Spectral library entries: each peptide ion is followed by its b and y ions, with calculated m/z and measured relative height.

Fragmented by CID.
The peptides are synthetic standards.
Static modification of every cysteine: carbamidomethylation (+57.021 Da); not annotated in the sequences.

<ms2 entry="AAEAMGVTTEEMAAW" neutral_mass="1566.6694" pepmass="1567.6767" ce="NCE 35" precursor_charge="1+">
<peaks>
  <pt mz="1496.640" rel="1" ann="y14"/>
  <pt mz="1425.603" rel="1" ann="y13"/>
  <pt mz="1363.587" rel="100" ann="b14"/>
  <pt mz="1296.560" rel="2" ann="y12"/>
  <pt mz="1292.550" rel="50" ann="b13"/>
  <pt mz="1225.523" rel="1" ann="y11"/>
  <pt mz="1221.513" rel="21" ann="b12"/>
  <pt mz="1094.482" rel="1" ann="y10"/>
  <pt mz="1090.472" rel="17" ann="b11"/>
  <pt mz="1037.461" rel="1" ann="y9"/>
  <pt mz="961.430" rel="10" ann="b10"/>
  <pt mz="938.392" rel="3" ann="y8"/>
  <pt mz="837.345" rel="1" ann="y7"/>
  <pt mz="832.387" rel="2" ann="b9"/>
  <pt mz="736.297" rel="1" ann="y6"/>
  <pt mz="731.339" rel="2" ann="b8"/>
  <pt mz="630.292" rel="3" ann="b7"/>
  <pt mz="607.254" rel="1" ann="y5"/>
  <pt mz="531.223" rel="1" ann="b6"/>
</peaks>
</ms2>

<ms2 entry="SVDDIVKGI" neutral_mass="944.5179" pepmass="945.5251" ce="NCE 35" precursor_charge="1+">
<peaks>
  <pt mz="858.493" rel="1" ann="y8"/>
  <pt mz="814.430" rel="100" ann="b8"/>
  <pt mz="759.425" rel="13" ann="y7"/>
  <pt mz="757.409" rel="16" ann="b7"/>
  <pt mz="644.398" rel="24" ann="y6"/>
  <pt mz="629.314" rel="70" ann="b6"/>
  <pt mz="530.246" rel="66" ann="b5"/>
  <pt mz="529.371" rel="14" ann="y5"/>
  <pt mz="417.162" rel="36" ann="b4"/>
  <pt mz="416.287" rel="31" ann="y4"/>
  <pt mz="317.218" rel="48" ann="y3"/>
  <pt mz="302.135" rel="4" ann="b3"/>
</peaks>
</ms2>

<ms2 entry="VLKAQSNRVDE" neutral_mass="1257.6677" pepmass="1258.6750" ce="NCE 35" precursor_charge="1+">
<peaks>
  <pt mz="1159.607" rel="1" ann="y10"/>
  <pt mz="1111.622" rel="100" ann="b10"/>
  <pt mz="1046.522" rel="1" ann="y9"/>
  <pt mz="996.595" rel="3" ann="b9"/>
  <pt mz="918.428" rel="2" ann="y8"/>
  <pt mz="897.526" rel="6" ann="b8"/>
  <pt mz="847.390" rel="1" ann="y7"/>
  <pt mz="741.425" rel="1" ann="b7"/>
  <pt mz="719.332" rel="1" ann="y6"/>
  <pt mz="632.300" rel="1" ann="y5"/>
  <pt mz="627.382" rel="1" ann="b6"/>
  <pt mz="540.350" rel="1" ann="b5"/>
  <pt mz="518.257" rel="1" ann="y4"/>
  <pt mz="412.292" rel="1" ann="b4"/>
</peaks>
</ms2>

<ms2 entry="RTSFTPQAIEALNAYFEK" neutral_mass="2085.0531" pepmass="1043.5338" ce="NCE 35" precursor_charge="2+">
<peaks>
  <pt mz="1939.955" rel="38" ann="b17"/>
  <pt mz="1929.959" rel="6" ann="y17"/>
  <pt mz="1828.912" rel="7" ann="y16"/>
  <pt mz="1810.912" rel="49" ann="b16"/>
  <pt mz="1741.880" rel="3" ann="y15"/>
  <pt mz="1663.844" rel="82" ann="b15"/>
  <pt mz="1594.811" rel="8" ann="y14"/>
  <pt mz="1500.781" rel="72" ann="b14"/>
  <pt mz="1493.763" rel="51" ann="y13"/>
  <pt mz="1429.743" rel="54" ann="b13"/>
  <pt mz="1396.711" rel="3" ann="y12"/>
  <pt mz="1315.700" rel="90" ann="b12"/>
  <pt mz="1268.652" rel="19" ann="y11"/>
  <pt mz="1202.616" rel="54" ann="b11"/>
  <pt mz="1197.615" rel="21" ann="y10"/>
  <pt mz="1131.579" rel="100" ann="b10"/>
  <pt mz="1084.531" rel="50" ann="y9"/>
  <pt mz="1002.537" rel="99" ann="b9"/>
  <pt mz="970.481" rel="12" ann="b17^2"/>
  <pt mz="965.483" rel="5" ann="y17^2"/>
  <pt mz="955.488" rel="59" ann="y8"/>
  <pt mz="905.960" rel="7" ann="b16^2"/>
  <pt mz="889.453" rel="45" ann="b8"/>
  <pt mz="884.451" rel="34" ann="y7"/>
  <pt mz="871.443" rel="5" ann="y15^2"/>
  <pt mz="832.426" rel="6" ann="b15^2"/>
  <pt mz="818.416" rel="43" ann="b7"/>
  <pt mz="771.367" rel="37" ann="y6"/>
  <pt mz="750.894" rel="81" ann="b14^2"/>
  <pt mz="747.385" rel="2" ann="y13^2"/>
  <pt mz="715.375" rel="5" ann="b13^2"/>
  <pt mz="690.357" rel="4" ann="b6"/>
  <pt mz="658.354" rel="9" ann="b12^2"/>
  <pt mz="657.324" rel="27" ann="y5"/>
  <pt mz="601.812" rel="15" ann="b11^2"/>
  <pt mz="599.311" rel="1" ann="y10^2"/>
  <pt mz="593.304" rel="35" ann="b5"/>
  <pt mz="586.287" rel="33" ann="y4"/>
  <pt mz="566.293" rel="11" ann="b10^2"/>
  <pt mz="501.772" rel="3" ann="b9^2"/>
  <pt mz="492.257" rel="5" ann="b4"/>
  <pt mz="423.224" rel="33" ann="y3"/>
  <pt mz="345.188" rel="1" ann="b3"/>
</peaks>
</ms2>

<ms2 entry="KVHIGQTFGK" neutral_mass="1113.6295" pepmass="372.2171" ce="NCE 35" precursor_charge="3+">
<peaks>
  <pt mz="887.473" rel="1" ann="y8"/>
  <pt mz="764.441" rel="1" ann="b7"/>
  <pt mz="750.414" rel="10" ann="y7"/>
  <pt mz="663.394" rel="2" ann="b6"/>
  <pt mz="637.330" rel="89" ann="y6"/>
  <pt mz="580.309" rel="47" ann="y5"/>
  <pt mz="535.335" rel="8" ann="b5"/>
  <pt mz="493.775" rel="100" ann="y9^2"/>
  <pt mz="478.314" rel="6" ann="b4"/>
  <pt mz="456.259" rel="4" ann="b8^2"/>
  <pt mz="452.250" rel="87" ann="y4"/>
  <pt mz="444.240" rel="27" ann="y8^2"/>
  <pt mz="382.724" rel="5" ann="b7^2"/>
  <pt mz="375.711" rel="48" ann="y7^2"/>
  <pt mz="365.230" rel="71" ann="b3"/>
  <pt mz="351.203" rel="50" ann="y3"/>
  <pt mz="332.200" rel="11" ann="b6^2"/>
  <pt mz="319.169" rel="6" ann="y6^2"/>
  <pt mz="268.171" rel="33" ann="b5^2"/>
  <pt mz="239.660" rel="8" ann="b4^2"/>
  <pt mz="228.171" rel="3" ann="b2"/>
  <pt mz="226.629" rel="11" ann="y4^2"/>
  <pt mz="204.134" rel="18" ann="y2"/>
  <pt mz="183.118" rel="5" ann="b3^2"/>
  <pt mz="176.105" rel="2" ann="y3^2"/>
  <pt mz="147.113" rel="7" ann="y1"/>
  <pt mz="114.589" rel="1" ann="b2^2"/>
</peaks>
</ms2>

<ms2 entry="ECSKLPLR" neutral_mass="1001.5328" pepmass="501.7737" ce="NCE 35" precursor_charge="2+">
<peaks>
  <pt mz="873.497" rel="1" ann="y7"/>
  <pt mz="828.428" rel="5" ann="b7"/>
  <pt mz="715.344" rel="1" ann="b6"/>
  <pt mz="713.467" rel="43" ann="y6"/>
  <pt mz="626.435" rel="12" ann="y5"/>
  <pt mz="618.292" rel="10" ann="b5"/>
  <pt mz="505.208" rel="1" ann="b4"/>
  <pt mz="498.340" rel="6" ann="y4"/>
  <pt mz="437.252" rel="26" ann="y7^2"/>
  <pt mz="414.718" rel="1" ann="b7^2"/>
  <pt mz="385.256" rel="100" ann="y3"/>
  <pt mz="377.113" rel="3" ann="b3"/>
  <pt mz="358.176" rel="1" ann="b6^2"/>
  <pt mz="357.237" rel="7" ann="y6^2"/>
  <pt mz="313.721" rel="2" ann="y5^2"/>
  <pt mz="290.081" rel="9" ann="b2"/>
  <pt mz="288.203" rel="3" ann="y2"/>
  <pt mz="253.107" rel="1" ann="b4^2"/>
  <pt mz="175.119" rel="12" ann="y1"/>
</peaks>
</ms2>

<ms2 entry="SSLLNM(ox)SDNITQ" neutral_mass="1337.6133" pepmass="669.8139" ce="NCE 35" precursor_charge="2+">
<peaks>
  <pt mz="1192.551" rel="62" ann="b11"/>
  <pt mz="1164.557" rel="1" ann="y10"/>
  <pt mz="1091.504" rel="100" ann="b10"/>
  <pt mz="1051.472" rel="9" ann="y9"/>
  <pt mz="978.420" rel="10" ann="b9"/>
  <pt mz="938.388" rel="78" ann="y8"/>
  <pt mz="864.377" rel="15" ann="b8"/>
  <pt mz="824.345" rel="19" ann="y7"/>
  <pt mz="749.350" rel="8" ann="b7"/>
  <pt mz="677.310" rel="7" ann="y6"/>
  <pt mz="662.318" rel="11" ann="b6"/>
  <pt mz="590.278" rel="9" ann="y5"/>
  <pt mz="515.282" rel="9" ann="b5"/>
  <pt mz="475.251" rel="10" ann="y4"/>
  <pt mz="401.239" rel="25" ann="b4"/>
  <pt mz="361.208" rel="6" ann="y3"/>
  <pt mz="288.155" rel="11" ann="b3"/>
  <pt mz="248.124" rel="45" ann="y2"/>
</peaks>
</ms2>

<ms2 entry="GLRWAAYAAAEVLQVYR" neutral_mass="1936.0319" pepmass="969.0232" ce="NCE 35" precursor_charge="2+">
<peaks>
  <pt mz="1762.927" rel="30" ann="b16"/>
  <pt mz="1610.833" rel="64" ann="y14"/>
  <pt mz="1599.864" rel="14" ann="b15"/>
  <pt mz="1500.796" rel="17" ann="b14"/>
  <pt mz="1424.753" rel="42" ann="y13"/>
  <pt mz="1372.737" rel="27" ann="b13"/>
  <pt mz="1353.716" rel="51" ann="y12"/>
  <pt mz="1282.679" rel="54" ann="y11"/>
  <pt mz="1259.653" rel="28" ann="b12"/>
  <pt mz="1160.585" rel="81" ann="b11"/>
  <pt mz="1119.616" rel="60" ann="y10"/>
  <pt mz="1048.579" rel="46" ann="y9"/>
  <pt mz="1031.542" rel="17" ann="b10"/>
  <pt mz="977.541" rel="23" ann="y8"/>
  <pt mz="960.505" rel="100" ann="b9"/>
  <pt mz="906.504" rel="20" ann="y7"/>
  <pt mz="889.468" rel="21" ann="b8"/>
  <pt mz="883.970" rel="13" ann="y15^2"/>
  <pt mz="881.967" rel="7" ann="b16^2"/>
  <pt mz="818.431" rel="15" ann="b7"/>
  <pt mz="800.436" rel="9" ann="b15^2"/>
  <pt mz="777.462" rel="67" ann="y6"/>
  <pt mz="750.902" rel="3" ann="b14^2"/>
  <pt mz="678.393" rel="14" ann="y5"/>
  <pt mz="655.367" rel="10" ann="b6"/>
  <pt mz="630.330" rel="8" ann="b12^2"/>
  <pt mz="584.330" rel="6" ann="b5"/>
  <pt mz="580.796" rel="5" ann="b11^2"/>
  <pt mz="565.309" rel="12" ann="y4"/>
  <pt mz="560.311" rel="1" ann="y10^2"/>
  <pt mz="516.275" rel="3" ann="b10^2"/>
  <pt mz="513.293" rel="7" ann="b4"/>
  <pt mz="489.274" rel="2" ann="y8^2"/>
  <pt mz="480.756" rel="3" ann="b9^2"/>
  <pt mz="437.251" rel="6" ann="y3"/>
  <pt mz="338.182" rel="5" ann="y2"/>
  <pt mz="327.214" rel="14" ann="b3"/>
</peaks>
</ms2>

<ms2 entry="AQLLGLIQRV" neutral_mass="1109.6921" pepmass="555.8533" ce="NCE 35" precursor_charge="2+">
<peaks>
  <pt mz="993.620" rel="2" ann="b9"/>
  <pt mz="911.604" rel="42" ann="y8"/>
  <pt mz="837.519" rel="9" ann="b8"/>
  <pt mz="798.520" rel="44" ann="y7"/>
  <pt mz="709.461" rel="16" ann="b7"/>
  <pt mz="685.436" rel="100" ann="y6"/>
  <pt mz="628.414" rel="15" ann="y5"/>
  <pt mz="596.377" rel="21" ann="b6"/>
  <pt mz="520.335" rel="5" ann="y9^2"/>
  <pt mz="515.330" rel="43" ann="y4"/>
  <pt mz="497.314" rel="86" ann="b9^2"/>
  <pt mz="483.293" rel="21" ann="b5"/>
  <pt mz="456.305" rel="11" ann="y8^2"/>
  <pt mz="426.271" rel="33" ann="b4"/>
  <pt mz="402.246" rel="34" ann="y3"/>
  <pt mz="343.221" rel="2" ann="y6^2"/>
  <pt mz="313.187" rel="48" ann="b3"/>
  <pt mz="274.187" rel="11" ann="y2"/>
  <pt mz="200.103" rel="29" ann="b2"/>
</peaks>
</ms2>

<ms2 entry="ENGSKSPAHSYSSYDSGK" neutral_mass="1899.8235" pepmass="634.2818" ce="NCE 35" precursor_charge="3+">
<peaks>
  <pt mz="1298.565" rel="1" ann="y12"/>
  <pt mz="1245.549" rel="1" ann="b12"/>
  <pt mz="1201.512" rel="1" ann="y11"/>
  <pt mz="1158.517" rel="1" ann="b11"/>
  <pt mz="1130.475" rel="1" ann="y10"/>
  <pt mz="995.454" rel="9" ann="b10"/>
  <pt mz="993.416" rel="100" ann="y9"/>
  <pt mz="908.422" rel="10" ann="b9"/>
  <pt mz="906.384" rel="46" ann="y8"/>
  <pt mz="886.398" rel="18" ann="y17^2"/>
  <pt mz="877.866" rel="33" ann="b17^2"/>
  <pt mz="829.376" rel="39" ann="y16^2"/>
  <pt mz="805.840" rel="65" ann="b15^2"/>
  <pt mz="800.866" rel="12" ann="y15^2"/>
  <pt mz="771.363" rel="19" ann="b8"/>
  <pt mz="757.350" rel="24" ann="y14^2"/>
  <pt mz="748.326" rel="14" ann="b14^2"/>
  <pt mz="743.321" rel="55" ann="y7"/>
  <pt mz="700.326" rel="10" ann="b7"/>
  <pt mz="693.302" rel="33" ann="y13^2"/>
  <pt mz="656.289" rel="18" ann="y6"/>
  <pt mz="649.786" rel="20" ann="y12^2"/>
  <pt mz="579.762" rel="30" ann="b11^2"/>
  <pt mz="569.257" rel="23" ann="y5"/>
  <pt mz="565.741" rel="55" ann="y10^2"/>
  <pt mz="516.241" rel="12" ann="b5"/>
  <pt mz="498.231" rel="43" ann="b10^2"/>
  <pt mz="497.212" rel="15" ann="y9^2"/>
  <pt mz="454.715" rel="28" ann="b9^2"/>
  <pt mz="406.193" rel="5" ann="y4"/>
  <pt mz="388.146" rel="6" ann="b4"/>
  <pt mz="386.185" rel="15" ann="b8^2"/>
  <pt mz="372.164" rel="21" ann="y7^2"/>
  <pt mz="350.667" rel="2" ann="b7^2"/>
  <pt mz="302.140" rel="3" ann="b6^2"/>
  <pt mz="301.114" rel="4" ann="b3"/>
  <pt mz="291.166" rel="49" ann="y3"/>
  <pt mz="285.132" rel="3" ann="y5^2"/>
  <pt mz="244.093" rel="5" ann="b2"/>
  <pt mz="204.134" rel="6" ann="y2"/>
</peaks>
</ms2>

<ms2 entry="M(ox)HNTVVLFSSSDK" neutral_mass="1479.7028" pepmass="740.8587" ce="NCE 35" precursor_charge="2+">
<peaks>
  <pt mz="1334.604" rel="15" ann="b12"/>
  <pt mz="1333.675" rel="4" ann="y12"/>
  <pt mz="1219.578" rel="2" ann="b11"/>
  <pt mz="1196.616" rel="100" ann="y11"/>
  <pt mz="1132.546" rel="3" ann="b10"/>
  <pt mz="1082.573" rel="55" ann="y10"/>
  <pt mz="1045.514" rel="7" ann="b9"/>
  <pt mz="981.525" rel="36" ann="y9"/>
  <pt mz="958.482" rel="24" ann="b8"/>
  <pt mz="882.457" rel="90" ann="y8"/>
  <pt mz="811.413" rel="32" ann="b7"/>
  <pt mz="783.388" rel="61" ann="y7"/>
  <pt mz="698.329" rel="37" ann="b6"/>
  <pt mz="670.304" rel="56" ann="y6"/>
  <pt mz="667.806" rel="20" ann="b12^2"/>
  <pt mz="667.341" rel="20" ann="y12^2"/>
  <pt mz="610.292" rel="2" ann="b11^2"/>
  <pt mz="599.261" rel="29" ann="b5"/>
  <pt mz="598.812" rel="1" ann="y11^2"/>
  <pt mz="523.260" rel="43" ann="b9^2"/>
  <pt mz="523.236" rel="43" ann="y5"/>
  <pt mz="500.192" rel="15" ann="b4"/>
  <pt mz="491.266" rel="3" ann="y9^2"/>
  <pt mz="479.744" rel="1" ann="b8^2"/>
  <pt mz="436.204" rel="14" ann="y4"/>
  <pt mz="399.145" rel="17" ann="b3"/>
  <pt mz="392.198" rel="2" ann="y7^2"/>
  <pt mz="349.668" rel="4" ann="b6^2"/>
  <pt mz="349.172" rel="4" ann="y3"/>
  <pt mz="285.102" rel="30" ann="b2"/>
  <pt mz="262.140" rel="3" ann="y2"/>
</peaks>
</ms2>

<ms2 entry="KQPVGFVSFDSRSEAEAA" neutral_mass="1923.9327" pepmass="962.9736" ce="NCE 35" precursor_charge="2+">
<peaks>
  <pt mz="1796.845" rel="1" ann="y17"/>
  <pt mz="1668.786" rel="41" ann="y16"/>
  <pt mz="1635.812" rel="1" ann="b15"/>
  <pt mz="1571.734" rel="2" ann="y15"/>
  <pt mz="1472.665" rel="15" ann="y14"/>
  <pt mz="1435.733" rel="1" ann="b13"/>
  <pt mz="1415.644" rel="3" ann="y13"/>
  <pt mz="1348.701" rel="1" ann="b12"/>
  <pt mz="1268.575" rel="10" ann="y12"/>
  <pt mz="1192.600" rel="1" ann="b11"/>
  <pt mz="1169.507" rel="25" ann="y11"/>
  <pt mz="1105.568" rel="22" ann="b10"/>
  <pt mz="1082.475" rel="7" ann="y10"/>
  <pt mz="990.541" rel="2" ann="b9"/>
  <pt mz="935.406" rel="10" ann="y9"/>
  <pt mz="918.450" rel="100" ann="b17^2"/>
  <pt mz="898.926" rel="25" ann="y17^2"/>
  <pt mz="882.931" rel="19" ann="b16^2"/>
  <pt mz="843.472" rel="12" ann="b8"/>
  <pt mz="834.897" rel="23" ann="y16^2"/>
  <pt mz="820.380" rel="37" ann="y8"/>
  <pt mz="818.410" rel="7" ann="b15^2"/>
  <pt mz="786.370" rel="3" ann="y15^2"/>
  <pt mz="782.891" rel="8" ann="b14^2"/>
  <pt mz="756.440" rel="9" ann="b7"/>
  <pt mz="736.836" rel="3" ann="y14^2"/>
  <pt mz="733.348" rel="2" ann="y7"/>
  <pt mz="718.370" rel="3" ann="b13^2"/>
  <pt mz="708.326" rel="2" ann="y13^2"/>
  <pt mz="657.372" rel="4" ann="b6"/>
  <pt mz="585.257" rel="2" ann="y11^2"/>
  <pt mz="577.246" rel="1" ann="y6"/>
  <pt mz="553.287" rel="1" ann="b10^2"/>
  <pt mz="510.303" rel="1" ann="b5"/>
  <pt mz="490.214" rel="2" ann="y5"/>
  <pt mz="468.207" rel="1" ann="y9^2"/>
  <pt mz="453.282" rel="1" ann="b4"/>
  <pt mz="361.172" rel="1" ann="y4"/>
  <pt mz="354.214" rel="1" ann="b3"/>
  <pt mz="290.135" rel="1" ann="y3"/>
</peaks>
</ms2>